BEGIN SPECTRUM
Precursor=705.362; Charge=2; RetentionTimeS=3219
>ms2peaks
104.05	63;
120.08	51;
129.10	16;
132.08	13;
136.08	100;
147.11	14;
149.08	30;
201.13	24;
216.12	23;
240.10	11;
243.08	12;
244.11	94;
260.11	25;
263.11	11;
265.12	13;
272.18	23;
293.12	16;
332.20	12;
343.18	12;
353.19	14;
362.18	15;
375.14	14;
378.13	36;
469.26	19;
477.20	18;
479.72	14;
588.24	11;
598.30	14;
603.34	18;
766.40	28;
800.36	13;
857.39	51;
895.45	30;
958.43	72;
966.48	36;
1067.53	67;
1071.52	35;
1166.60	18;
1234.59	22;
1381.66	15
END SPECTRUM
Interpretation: GWVTAEYSMLPR, 0.90
PTMs: none
Cleavages seen: 7 of 11
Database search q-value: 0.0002
Protein's organism: Carnobacterium divergens
Neutral mass: 1408.709 Da
Order taken from the database: G1-W2, S8-L10, P11-R12
Fragment assignments: immonium Y 136.08 | b2 244.11 | y9 1067.53 | immonium M 104.05 | y8 966.48 | y7 895.45 | y6 766.40 | int(VT) 201.13 | a2 216.12 | y2 272.18 | y10 1166.60 | y5 603.34 | int(EY) 293.12 | int(EY-CO) 265.12 | b3 343.18
Further peaks fit a co-eluting peptide: MQDFDVFYLTGSDEHGQK (3+), giving y1 147.11 | b2 260.11 | y3 332.20 | b3 375.14 | y4 469.26 | y5 598.30 | y7 800.36 | y8 857.39 | y9 958.43 | y10 1071.52 | y11 1234.59 | y12 1381.66

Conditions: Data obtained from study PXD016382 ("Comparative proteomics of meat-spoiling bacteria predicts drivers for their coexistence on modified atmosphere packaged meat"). Experimental condition: material: bacterial cells; medium: meat simulation medium; time: exponential growth phase. Digestion: trypsin. Data were collected with HCD fragmentation on Q Exactive HF-X.